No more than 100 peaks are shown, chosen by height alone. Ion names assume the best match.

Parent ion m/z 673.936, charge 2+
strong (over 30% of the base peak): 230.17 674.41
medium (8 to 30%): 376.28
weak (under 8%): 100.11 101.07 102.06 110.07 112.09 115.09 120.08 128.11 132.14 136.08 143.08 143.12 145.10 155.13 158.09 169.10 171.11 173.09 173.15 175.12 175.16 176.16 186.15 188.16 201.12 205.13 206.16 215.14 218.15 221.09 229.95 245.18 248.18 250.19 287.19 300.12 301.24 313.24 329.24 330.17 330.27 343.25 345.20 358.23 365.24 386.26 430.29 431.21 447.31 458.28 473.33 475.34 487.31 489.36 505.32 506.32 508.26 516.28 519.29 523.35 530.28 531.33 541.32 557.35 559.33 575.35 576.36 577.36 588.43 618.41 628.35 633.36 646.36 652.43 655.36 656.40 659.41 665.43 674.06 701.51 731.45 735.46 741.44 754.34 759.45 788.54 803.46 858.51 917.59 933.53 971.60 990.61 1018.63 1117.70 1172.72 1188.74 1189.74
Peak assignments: y1 376.28; y2 489.36; y3 588.43; y4 701.51; y5 788.54; y6 917.59; y7 1018.63; b1 329.24; b2 430.29; b3 559.33; b4 646.36; b5 759.45; b6 858.51; b7 971.60; y5-NH3^2+ 386.26; b3-H2O 541.32; b4-H2O 628.35; b5-H2O 741.44; a1 301.24; a3 531.33; a5 731.45; int. ESL 330.17; int. TESL 431.21; immonium E 102.06; tag ion 230.17
Leading candidate: [TMT6plex]-VTESLVIK[TMT6plex], 99%
Modifications: a TMT 6/10/11-plex tag on the N-terminus and a TMT 6/10/11-plex tag on K8
Elemental formula: C56[13C]8H113N11[15N]2O17
Theoretical neutral mass: 1345.8586 Da
Share of listed intensity explained: 35%
Order taken from the database: none

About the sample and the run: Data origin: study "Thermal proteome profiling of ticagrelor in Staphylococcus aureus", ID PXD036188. Derived from Staphylococcus aureus. Recorded for this sample: tmt mix: ticagrelor doses and temperatures (2D thermal proteome profiling). The protease here was trypsin. Mass spectrometer used: Q Exactive.